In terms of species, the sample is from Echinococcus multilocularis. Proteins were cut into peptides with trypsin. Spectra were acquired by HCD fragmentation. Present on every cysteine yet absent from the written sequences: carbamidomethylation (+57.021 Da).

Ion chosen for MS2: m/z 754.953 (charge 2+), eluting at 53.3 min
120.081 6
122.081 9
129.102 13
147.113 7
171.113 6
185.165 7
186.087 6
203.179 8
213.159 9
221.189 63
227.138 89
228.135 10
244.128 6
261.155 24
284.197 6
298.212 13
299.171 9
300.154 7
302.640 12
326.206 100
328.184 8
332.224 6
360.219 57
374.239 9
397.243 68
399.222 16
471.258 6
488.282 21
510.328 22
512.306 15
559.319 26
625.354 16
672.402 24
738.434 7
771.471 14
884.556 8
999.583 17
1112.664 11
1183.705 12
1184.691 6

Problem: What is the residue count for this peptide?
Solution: 14 amino acid residues.

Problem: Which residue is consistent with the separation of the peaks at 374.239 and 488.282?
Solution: Delta = 114.043; match: asparagine (N) (residue mass 114.043).

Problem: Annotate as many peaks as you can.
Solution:
147.113 y1
261.155 y2
374.239 y3
488.282 y4
559.319 y5
672.402 y6
771.471 y7
884.556 y8
999.583 y9
1112.664 y10
1183.705 y11
227.138 b2
326.206 b3
397.243 b4
510.328 b5
625.354 b6
738.434 b7
129.102 y1-H2O
244.128 y2-NH3
471.258 y4-NH3
298.212 a3
171.113 internal-VA
185.165 internal-IV-CO
186.087 internal-AN
213.159 internal-IV
228.135 internal-NL
284.197 internal-IVA
299.171 internal-IAN
300.154 internal-ALD
328.184 internal-DLV
399.222 internal-VALD

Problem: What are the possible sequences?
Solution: [+42.0106]-AIVALDLVIANLNK, confident, 99%

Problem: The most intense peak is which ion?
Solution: m/z 326.206 is labelled b3, which refers to the first 3 residues (AIV), charge 1+.

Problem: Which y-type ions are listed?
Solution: y1, y2, y3, y4, y5, y6, y7, y8, y9, y10 and y11.